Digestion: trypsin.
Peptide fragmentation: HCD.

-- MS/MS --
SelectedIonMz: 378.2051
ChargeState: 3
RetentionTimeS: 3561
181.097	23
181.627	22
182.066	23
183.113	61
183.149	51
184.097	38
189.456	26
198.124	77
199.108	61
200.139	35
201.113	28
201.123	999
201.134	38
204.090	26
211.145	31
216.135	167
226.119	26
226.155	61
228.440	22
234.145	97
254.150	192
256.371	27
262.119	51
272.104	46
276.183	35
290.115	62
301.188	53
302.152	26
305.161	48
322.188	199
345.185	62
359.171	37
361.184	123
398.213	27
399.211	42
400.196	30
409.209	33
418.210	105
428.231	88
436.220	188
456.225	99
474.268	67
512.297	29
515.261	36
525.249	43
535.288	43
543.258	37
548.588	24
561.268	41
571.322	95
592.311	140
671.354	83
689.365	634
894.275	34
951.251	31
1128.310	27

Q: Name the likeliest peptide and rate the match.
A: DISKPGVW(ox)SK (0.90)

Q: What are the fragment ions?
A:
234.145	y2
436.220	y3
535.288	y4
592.311	y5
689.365	y6
345.185	y6^2
216.135	y2-H2O
418.210	y3-H2O
671.354	y6-H2O
201.123	a2
226.155	internal-KP
254.150	internal-PGV
262.119	internal-W(ox)S-CO
272.104	internal-W(ox)S-H2O
290.115	internal-W(ox)S
302.152	internal-VW(ox)
359.171	internal-GVW(ox)
456.225	internal-PGVW(ox)
543.258	internal-PGVW(ox)S

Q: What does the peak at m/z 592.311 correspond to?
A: The peak at m/z 592.311 is the ion y5, which here means the last 5 residues (GVWSK), charge 1+.

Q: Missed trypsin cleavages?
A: There are none.